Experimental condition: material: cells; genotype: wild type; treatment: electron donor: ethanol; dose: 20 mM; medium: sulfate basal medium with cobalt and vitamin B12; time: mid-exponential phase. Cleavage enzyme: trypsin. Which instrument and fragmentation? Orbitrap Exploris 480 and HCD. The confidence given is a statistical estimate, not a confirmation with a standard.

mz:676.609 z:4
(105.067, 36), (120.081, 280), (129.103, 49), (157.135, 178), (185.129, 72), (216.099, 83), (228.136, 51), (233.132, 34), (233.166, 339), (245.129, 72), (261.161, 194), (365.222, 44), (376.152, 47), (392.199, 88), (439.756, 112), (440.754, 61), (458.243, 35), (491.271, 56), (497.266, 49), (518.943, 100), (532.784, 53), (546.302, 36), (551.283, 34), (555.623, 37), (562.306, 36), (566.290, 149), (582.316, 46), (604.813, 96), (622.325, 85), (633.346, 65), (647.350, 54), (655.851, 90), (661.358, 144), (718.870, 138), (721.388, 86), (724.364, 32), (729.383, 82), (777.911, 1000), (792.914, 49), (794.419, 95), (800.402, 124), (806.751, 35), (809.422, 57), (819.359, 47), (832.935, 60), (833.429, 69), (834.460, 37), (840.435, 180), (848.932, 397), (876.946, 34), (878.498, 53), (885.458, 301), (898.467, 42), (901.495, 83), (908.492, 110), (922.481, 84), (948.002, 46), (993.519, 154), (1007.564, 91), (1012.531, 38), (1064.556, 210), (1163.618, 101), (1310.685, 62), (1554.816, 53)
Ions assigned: [(878.498, "y(7)"), (439.756, "y(7)^2"), (993.519, "y(8)"), (497.266, "y(8)^2"), (604.813, "y(10)^2"), (661.358, "y(11)^2"), (718.870, "y(12)^2"), (800.402, "y(13)^2"), (848.932, "y(14)^2"), (566.290, "y(14)^3"), (898.467, "y(15)^2"), (948.002, "y(16)^2"), (1012.531, "y(17)^2"), (806.751, "y(21)^3"), (840.435, "y(22)^3"), (185.129, "b(2)"), (809.422, "b(8)"), (908.492, "b(9)"), (1007.564, "b(10)"), (157.135, "a(2)"), (376.152, "int(PYD)"), (120.081, "immonium F")]
Best hit: ALTSLGHEVVPYDLSQDFPGFVRR
Probability: 99%
Close rivals: none close
Formula: C123H187N33O36 | Monoisotopic mass: 2702.3816 Da | Share of listed intensity explained: 38% | Bond coverage: 12 of 23 | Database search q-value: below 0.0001 | Protein match: D-alanine--D-alanine ligase (ddl, A0A4P6HLC5)
Probably mixed in: FLSQPFFVAAQFTGKEGR (3+, m/z 677.36): b(2) 261.161, y(5) 546.302, y(6) 647.350, y(7) 794.419, y(8) 922.481, y(10) 1064.556, y(11) 1163.618, y(12) 1310.685, y(14) 1554.816